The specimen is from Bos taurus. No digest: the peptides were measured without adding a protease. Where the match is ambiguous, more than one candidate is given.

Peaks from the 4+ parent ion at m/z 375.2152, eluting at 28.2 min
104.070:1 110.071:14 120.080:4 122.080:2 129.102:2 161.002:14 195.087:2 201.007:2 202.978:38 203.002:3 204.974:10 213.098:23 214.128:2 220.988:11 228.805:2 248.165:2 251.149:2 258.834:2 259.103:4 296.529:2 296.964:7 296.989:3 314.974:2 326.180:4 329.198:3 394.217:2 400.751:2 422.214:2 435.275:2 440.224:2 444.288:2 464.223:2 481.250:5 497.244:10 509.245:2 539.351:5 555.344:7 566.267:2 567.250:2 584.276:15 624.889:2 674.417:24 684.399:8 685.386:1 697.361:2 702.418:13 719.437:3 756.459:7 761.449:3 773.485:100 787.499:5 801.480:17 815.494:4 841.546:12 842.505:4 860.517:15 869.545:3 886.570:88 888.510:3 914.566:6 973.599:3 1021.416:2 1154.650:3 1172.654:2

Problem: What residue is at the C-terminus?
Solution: G (glycine).

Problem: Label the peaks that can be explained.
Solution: 110.071 -> imm(H); 120.080 -> imm(F); 195.087 -> y2-H2O; 213.098 -> y2; 214.128 -> b3^2+; 259.103 -> int. SGN; 326.180 -> y3; 422.214 -> y4-H2O; 440.224 -> y4; 497.244 -> y5; 555.344 -> b4; 566.267 -> y6-H2O; 567.250 -> y6-NH3; 584.276 -> y6; 674.417 -> a5; 684.399 -> b5-H2O; 685.386 -> b5-NH3; 697.361 -> y7; 702.418 -> b5; 773.485 -> a6; 801.480 -> b6; 886.570 -> a7; 914.566 -> b7; 1154.650 -> b10-H2O; 1172.654 -> b10

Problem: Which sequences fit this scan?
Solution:
- RRNKFVLSGNLHG	firm, 99%

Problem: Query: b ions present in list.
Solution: b3, b4, b5, b6, b7 and b10.

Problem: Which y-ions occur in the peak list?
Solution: y2, y3, y4, y5, y6 and y7.

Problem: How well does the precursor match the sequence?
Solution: From the calculated m/z, 375.2154, an error of -0.5 ppm follows.

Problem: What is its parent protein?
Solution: Carboxypeptidase D (CPD, E1BLR9), residues 245 to 257.